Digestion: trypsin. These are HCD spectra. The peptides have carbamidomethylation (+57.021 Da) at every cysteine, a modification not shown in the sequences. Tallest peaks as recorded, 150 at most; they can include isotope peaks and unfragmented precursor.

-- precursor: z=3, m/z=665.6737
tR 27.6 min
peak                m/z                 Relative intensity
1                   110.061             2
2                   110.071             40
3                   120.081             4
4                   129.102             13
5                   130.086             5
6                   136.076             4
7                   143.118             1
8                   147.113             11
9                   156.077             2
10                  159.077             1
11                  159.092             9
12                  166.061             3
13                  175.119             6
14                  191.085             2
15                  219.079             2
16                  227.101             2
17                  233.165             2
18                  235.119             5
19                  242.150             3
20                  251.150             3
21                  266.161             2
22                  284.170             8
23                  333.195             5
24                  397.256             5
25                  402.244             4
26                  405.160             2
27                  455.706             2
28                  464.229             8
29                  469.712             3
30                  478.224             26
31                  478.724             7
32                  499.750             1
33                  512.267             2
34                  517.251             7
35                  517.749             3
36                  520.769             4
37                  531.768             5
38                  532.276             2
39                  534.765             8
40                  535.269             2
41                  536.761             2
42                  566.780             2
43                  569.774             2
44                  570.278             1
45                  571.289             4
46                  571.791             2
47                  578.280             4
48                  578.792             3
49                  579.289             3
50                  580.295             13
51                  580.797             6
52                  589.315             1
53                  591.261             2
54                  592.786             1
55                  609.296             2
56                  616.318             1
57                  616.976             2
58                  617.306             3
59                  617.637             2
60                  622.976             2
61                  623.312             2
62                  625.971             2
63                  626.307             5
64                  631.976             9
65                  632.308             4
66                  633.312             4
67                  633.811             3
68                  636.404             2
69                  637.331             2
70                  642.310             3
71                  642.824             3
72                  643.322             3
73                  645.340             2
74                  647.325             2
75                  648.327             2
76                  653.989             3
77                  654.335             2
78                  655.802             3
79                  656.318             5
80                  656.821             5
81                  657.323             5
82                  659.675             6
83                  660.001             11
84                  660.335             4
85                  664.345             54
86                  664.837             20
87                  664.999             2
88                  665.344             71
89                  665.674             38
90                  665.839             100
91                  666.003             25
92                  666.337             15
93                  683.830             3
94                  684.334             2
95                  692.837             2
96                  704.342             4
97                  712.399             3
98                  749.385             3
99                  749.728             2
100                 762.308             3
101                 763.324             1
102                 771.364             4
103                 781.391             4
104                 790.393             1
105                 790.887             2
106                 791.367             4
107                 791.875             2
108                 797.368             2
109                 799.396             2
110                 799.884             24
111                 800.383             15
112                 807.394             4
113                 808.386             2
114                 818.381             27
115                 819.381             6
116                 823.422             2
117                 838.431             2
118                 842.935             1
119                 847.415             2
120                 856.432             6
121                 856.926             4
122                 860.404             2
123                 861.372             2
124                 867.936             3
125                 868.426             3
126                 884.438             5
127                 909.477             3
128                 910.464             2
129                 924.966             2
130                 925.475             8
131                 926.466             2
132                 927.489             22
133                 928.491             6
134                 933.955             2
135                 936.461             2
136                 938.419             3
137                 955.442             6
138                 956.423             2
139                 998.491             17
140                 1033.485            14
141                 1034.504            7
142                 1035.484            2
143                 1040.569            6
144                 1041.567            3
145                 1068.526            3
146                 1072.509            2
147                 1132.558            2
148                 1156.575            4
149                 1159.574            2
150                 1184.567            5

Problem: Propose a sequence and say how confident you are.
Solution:
1. RMESSINHISQTVDIHK, probability 0.99

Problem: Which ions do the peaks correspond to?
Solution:
m/z 110.071: H immonium
m/z 665.674: precursor(3+)
m/z 818.381: b7
m/z 478.224: b8(2+)
m/z 666.003: precursor(3+) iso1
m/z 799.884: b14(2+)
m/z 927.489: y8
m/z 666.337: precursor(3+) iso2
m/z 800.383: b14(2+) iso1
m/z 129.102: y1-H2O
m/z 660.001: precursor-NH3(3+)
m/z 147.113: y1
m/z 284.170: y2
m/z 534.765: b9(2+)
m/z 478.724: b8(2+) iso1
m/z 819.381: b7 iso1
m/z 928.491: y8 iso1
m/z 955.442: b8
m/z 659.675: precursor-H2O(3+)
m/z 1040.569: y9
m/z 856.432: b15(2+)
m/z 397.256: y3
m/z 130.086: y1-NH3
m/z 791.367: b14-NH3(2+)
m/z 660.335: precursor-NH3(3+) iso1
m/z 781.391: y14-NH3(2+)
m/z 578.280: b10(2+)
m/z 856.926: b15(2+) iso1
m/z 704.342: b6
m/z 1068.526: b9
m/z 251.150: int HI
m/z 909.477: y8-H2O
m/z 712.399: y6
m/z 938.419: b8-NH3
m/z 642.310: b11(2+)
m/z 1041.567: y9 iso1
m/z 683.830: b12-H2O(2+)
m/z 469.712: b8-NH3(2+)
m/z 692.837: b12(2+)
m/z 924.966: b16(2+)
m/z 791.875: b14-NH3(2+) iso1
m/z 637.331: y11-H2O(2+)
m/z 591.261: b5
m/z 266.161: y2-H2O
m/z 535.269: b9(2+) iso1
m/z 910.464: y8-NH3
m/z 569.774: b10-NH3(2+)
m/z 847.415: b15-H2O(2+)
m/z 790.887: b14-H2O(2+)
m/z 823.422: y7-NH3
m/z 684.334: b12-H2O(2+) iso1
m/z 570.278: b10-NH3(2+) iso1
m/z 790.393: a7
m/z 589.315: y10(2+)

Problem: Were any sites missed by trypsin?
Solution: It contains 1, located after R1.

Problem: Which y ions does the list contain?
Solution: y1, y2, y3, y6, y8, y9 and y10.

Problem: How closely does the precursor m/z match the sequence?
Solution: Calculated m/z: 665.6741; error: -0.5 ppm.

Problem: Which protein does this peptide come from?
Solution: Abl interactor 1 (ABI1, Q8IZP0, Homo sapiens), residues 85 to 101 (shared; other genes: 3).